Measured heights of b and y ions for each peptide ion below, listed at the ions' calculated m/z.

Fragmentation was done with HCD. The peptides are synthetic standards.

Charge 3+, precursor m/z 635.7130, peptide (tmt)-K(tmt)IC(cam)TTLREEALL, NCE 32
294.2177 67% b1++, 350.7597 67% b2++
587.4281 100% b1, 588.3647 33% b6++
700.5121 67% b2, 795.4579 33% b9++
830.9764 67% b10++, 887.5185 33% b11++

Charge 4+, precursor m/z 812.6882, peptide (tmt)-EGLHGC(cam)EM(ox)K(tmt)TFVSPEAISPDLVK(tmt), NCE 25
376.2757 31% y1, 400.7576 67% y5++
444.2736 36% y6++, 475.3441 29% y2
588.4282 12% y3, 621.9881 7% b12+++
649.3819 5% y10++, 650.9988 7% b13+++
703.4551 12% y4, 726.3639 12% b15+++
750.0429 48% b16+++, 787.7376 26% b17+++
800.5079 100% y5, 816.7483 45% b18+++
887.5400 33% y6, 925.1362 5% b21+++
932.4785 12% b12++, 975.9945 14% b13++
1000.6240 5% y7, 1089.0422 5% b15++
1124.5608 14% b16++, 1181.1028 21% b17++
1224.6188 21% b18++

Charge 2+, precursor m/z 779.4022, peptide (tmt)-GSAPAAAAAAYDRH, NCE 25
156.0768 5% y1, 287.1917 6% b1
312.1779 61% y2, 374.2237 10% b2
427.2048 2% y3, 445.2608 46% b3
613.3507 5% b5, 661.3052 3% y5
684.3878 8% b6, 701.8674 100% b13++
732.3423 5% y6, 755.4249 8% b7
803.3795 4% y7, 826.4620 5% b8
874.4166 8% y8, 897.4991 5% b9
945.4537 4% y9, 968.5363 6% b10
1016.4908 5% y10, 1113.5436 50% y11
1131.5996 4% b11, 1184.5807 10% y12
1246.6266 61% b12, 1271.6127 7% y13

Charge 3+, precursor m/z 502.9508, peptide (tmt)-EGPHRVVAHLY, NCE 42
182.0812 14% y1, 295.1652 6% y2
325.6766 3% b4++, 359.2128 14% b1
403.7272 47% b5++, 416.2343 9% b2
453.2614 31% b6++, 502.7956 100% b7++
513.2870 5% b3, 538.3141 95% b8++
606.8436 15% b9++, 650.3459 9% b4
806.4471 3% b5, 905.5154 3% b6
1004.5839 6% b7, 1075.6210 17% b8

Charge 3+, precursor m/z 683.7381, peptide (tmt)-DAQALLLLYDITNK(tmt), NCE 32
296.1868 2% y3++, 352.7289 2% y4++
376.2757 25% y1, 490.3187 56% y2
491.7740 2% y6++, 544.2928 5% b3
591.3663 100% y3, 615.3300 33% b4
704.4504 30% y4, 728.4140 74% b5
819.4774 50% y5, 841.4981 94% b6
954.5822 55% b7, 982.5406 44% y6
1067.6663 16% b8, 1095.6248 11% y7
1208.7089 3% y8, 1230.7295 1% b9
1345.7565 7% b10

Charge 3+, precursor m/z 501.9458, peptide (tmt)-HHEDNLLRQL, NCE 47
132.1019 7% y1, 184.1182 2% b1++
252.6477 11% b2++, 260.1605 2% y2
317.1689 7% b3++, 367.2291 100% b1
374.6824 16% b4++, 416.2616 13% y3
431.7039 10% b5++, 488.2459 1% b6++
504.2880 12% b2, 529.3456 12% y4
642.4297 5% y5, 748.3575 1% b4
756.4727 7% y6, 862.4005 1% b5
871.4996 4% y7, 1000.5422 1% y8

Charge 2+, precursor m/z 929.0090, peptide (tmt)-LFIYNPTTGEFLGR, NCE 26
175.1190 13% y1, 232.1404 9% y2
343.2543 100% b1, 345.2245 4% y3
490.3227 68% b2, 492.2929 28% y4
603.4067 79% b3, 678.3569 7% y6
757.8856 3% y13++, 766.4701 43% b4
779.4046 6% y7, 880.5130 72% b5
977.5051 61% y9, 1091.5480 32% y10
1236.6826 2% b9, 1254.6113 44% y11
1365.7252 10% b10, 1367.6954 23% y12
1512.7936 3% b11, 1514.7638 32% y13
1625.8777 2% b12, 1682.8992 3% b13